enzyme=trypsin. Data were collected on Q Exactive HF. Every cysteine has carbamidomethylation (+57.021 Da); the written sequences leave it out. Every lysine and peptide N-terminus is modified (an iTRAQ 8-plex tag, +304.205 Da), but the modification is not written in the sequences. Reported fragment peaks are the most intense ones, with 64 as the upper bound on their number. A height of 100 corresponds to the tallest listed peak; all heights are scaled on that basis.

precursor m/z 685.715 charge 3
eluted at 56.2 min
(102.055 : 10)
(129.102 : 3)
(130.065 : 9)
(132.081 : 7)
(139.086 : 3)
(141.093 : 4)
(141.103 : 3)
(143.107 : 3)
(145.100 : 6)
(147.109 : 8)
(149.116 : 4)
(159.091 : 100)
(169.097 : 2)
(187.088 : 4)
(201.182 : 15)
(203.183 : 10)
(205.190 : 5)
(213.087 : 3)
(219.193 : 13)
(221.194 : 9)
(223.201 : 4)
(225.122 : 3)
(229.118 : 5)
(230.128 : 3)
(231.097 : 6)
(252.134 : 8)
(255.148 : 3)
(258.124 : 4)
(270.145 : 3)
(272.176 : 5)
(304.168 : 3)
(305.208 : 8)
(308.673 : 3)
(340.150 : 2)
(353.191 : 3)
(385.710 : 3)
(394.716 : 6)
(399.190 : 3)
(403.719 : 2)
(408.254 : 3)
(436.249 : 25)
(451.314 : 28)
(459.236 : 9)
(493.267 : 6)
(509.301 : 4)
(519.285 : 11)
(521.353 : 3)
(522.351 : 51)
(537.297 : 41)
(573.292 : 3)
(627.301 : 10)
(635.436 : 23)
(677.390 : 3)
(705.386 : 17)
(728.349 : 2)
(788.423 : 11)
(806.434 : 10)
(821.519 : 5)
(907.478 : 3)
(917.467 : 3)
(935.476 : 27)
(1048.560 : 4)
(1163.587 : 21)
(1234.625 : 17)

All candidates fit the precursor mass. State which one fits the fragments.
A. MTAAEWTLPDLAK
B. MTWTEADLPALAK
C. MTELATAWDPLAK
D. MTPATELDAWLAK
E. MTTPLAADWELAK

Best fit: D

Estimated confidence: firm, 99%
Assignments:
451.314,y1+
522.351,y2+
635.436,y3+
821.519,y4+
436.249,b1+
537.297,b2+
705.386,b4+
806.434,b5+
935.476,b6+
1048.560,b7+
1163.587,b8+
1234.625,b9+
519.285,b2-H2O+
788.423,b5-H2O+
917.467,b6-H2O+
408.254,a1+
509.301,a2+
677.390,a4+
907.478,a6+
141.103,int(PA-CO)
169.097,int(PA)
213.087,int(TE-H2O)
229.118,int(LD)
230.128,int(AW-CO)
231.097,int(TE)
252.134,int(TPA-H2O)
258.124,int(AW)
270.145,int(TPA)
102.055,imm E
159.091,imm W